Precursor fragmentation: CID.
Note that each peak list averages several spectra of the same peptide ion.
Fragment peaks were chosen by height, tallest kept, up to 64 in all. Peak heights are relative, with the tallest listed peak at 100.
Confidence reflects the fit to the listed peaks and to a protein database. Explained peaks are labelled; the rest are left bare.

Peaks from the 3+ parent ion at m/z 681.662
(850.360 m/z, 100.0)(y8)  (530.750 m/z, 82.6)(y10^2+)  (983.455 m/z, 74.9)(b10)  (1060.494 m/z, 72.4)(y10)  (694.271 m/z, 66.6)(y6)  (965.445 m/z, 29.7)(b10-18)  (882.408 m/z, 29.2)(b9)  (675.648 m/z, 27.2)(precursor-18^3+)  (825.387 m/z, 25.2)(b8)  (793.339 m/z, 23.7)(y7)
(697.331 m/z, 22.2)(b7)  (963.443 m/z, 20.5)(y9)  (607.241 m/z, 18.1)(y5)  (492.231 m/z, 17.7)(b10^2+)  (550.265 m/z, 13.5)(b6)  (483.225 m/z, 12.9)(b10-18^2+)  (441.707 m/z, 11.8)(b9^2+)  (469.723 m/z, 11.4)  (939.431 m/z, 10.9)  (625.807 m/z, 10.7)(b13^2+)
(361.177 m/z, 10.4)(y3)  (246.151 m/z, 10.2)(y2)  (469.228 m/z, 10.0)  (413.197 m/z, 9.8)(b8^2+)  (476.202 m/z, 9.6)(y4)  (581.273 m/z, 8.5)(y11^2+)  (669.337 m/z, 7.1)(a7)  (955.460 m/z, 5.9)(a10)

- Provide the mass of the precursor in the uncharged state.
  It comes to 2041.964 Da, via (m/z − 1.00728) × 3.

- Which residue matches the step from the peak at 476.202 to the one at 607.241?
  Gap of 131.039 observed, consistent with residue mass 131.040 for methionine (M).

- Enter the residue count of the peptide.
  The peptide is 20 residues long.

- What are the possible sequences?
  1) ALHGGNFQGTPIGVSMDN(deam)AR (0.99)

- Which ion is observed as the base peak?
  You are looking at y8 at m/z 850.360, which corresponds to the last 8 residues (GVSMDNAR), charge 1+.